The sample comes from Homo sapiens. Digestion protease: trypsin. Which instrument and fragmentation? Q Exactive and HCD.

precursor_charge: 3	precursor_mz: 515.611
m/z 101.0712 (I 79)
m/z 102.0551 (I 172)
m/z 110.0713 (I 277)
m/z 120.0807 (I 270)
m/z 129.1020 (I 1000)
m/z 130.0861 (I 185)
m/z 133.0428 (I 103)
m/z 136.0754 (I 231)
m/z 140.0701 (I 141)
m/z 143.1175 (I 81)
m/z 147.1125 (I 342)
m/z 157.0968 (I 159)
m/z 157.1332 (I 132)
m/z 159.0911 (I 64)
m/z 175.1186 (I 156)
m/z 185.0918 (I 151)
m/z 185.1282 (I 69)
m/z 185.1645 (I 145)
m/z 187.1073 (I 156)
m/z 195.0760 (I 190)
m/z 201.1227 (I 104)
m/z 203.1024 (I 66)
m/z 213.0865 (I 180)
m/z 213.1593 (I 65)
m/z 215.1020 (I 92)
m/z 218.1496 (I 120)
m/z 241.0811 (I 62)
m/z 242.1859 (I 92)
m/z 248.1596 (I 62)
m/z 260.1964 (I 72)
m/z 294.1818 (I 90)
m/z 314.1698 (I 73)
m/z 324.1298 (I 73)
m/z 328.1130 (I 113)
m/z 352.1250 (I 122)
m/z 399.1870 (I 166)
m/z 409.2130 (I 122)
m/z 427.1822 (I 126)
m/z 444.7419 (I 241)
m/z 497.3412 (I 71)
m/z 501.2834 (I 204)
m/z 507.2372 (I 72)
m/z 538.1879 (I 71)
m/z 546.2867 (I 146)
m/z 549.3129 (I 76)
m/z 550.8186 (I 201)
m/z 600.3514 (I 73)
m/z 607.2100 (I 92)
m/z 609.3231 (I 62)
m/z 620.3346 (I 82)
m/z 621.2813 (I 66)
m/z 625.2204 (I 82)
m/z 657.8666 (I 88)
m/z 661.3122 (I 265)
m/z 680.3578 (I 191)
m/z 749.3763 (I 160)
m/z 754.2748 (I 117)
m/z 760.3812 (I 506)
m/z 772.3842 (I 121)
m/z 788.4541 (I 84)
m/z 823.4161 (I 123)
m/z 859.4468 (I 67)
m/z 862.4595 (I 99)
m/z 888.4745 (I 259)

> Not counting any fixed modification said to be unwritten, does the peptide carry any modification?
No reportable modification.

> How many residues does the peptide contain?
14 amino acid residues.

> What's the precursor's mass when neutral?
1543.811 Da, found by subtracting 1.00728 from the m/z and multiplying the difference by 3.

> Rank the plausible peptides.
ETDVVLKVDAQEAK 99%

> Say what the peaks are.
{"147.11": "y1", "218.15": "y2", "546.29": "y5", "661.31": "y6", "760.38": "y7", "888.47": "y8", "444.74": "y8^2", "501.28": "y9^2", "550.82": "y10^2", "600.35": "y11^2", "657.87": "y12^2", "129.10": "y1-18", "130.09": "y1-17", "201.12": "y2-17", "213.09": "b2-18", "328.11": "b3-18", "427.18": "b4-18", "102.06": "a1", "203.10": "a2", "314.17": "int(DVV)", "101.07": "immonium Q"}

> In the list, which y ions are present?
y1, y2, y5, y6, y7, y8, y9, y10, y11 and y12.

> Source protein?
A-kinase anchor protein 12 (AKAP12, Q02952), residues 1089 to 1102.

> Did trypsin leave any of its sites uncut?
The count is 1, after K7.

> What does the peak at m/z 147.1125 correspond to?
The ion observed at m/z 147.1125 is y1. It represents the last residue (K), charge 1+.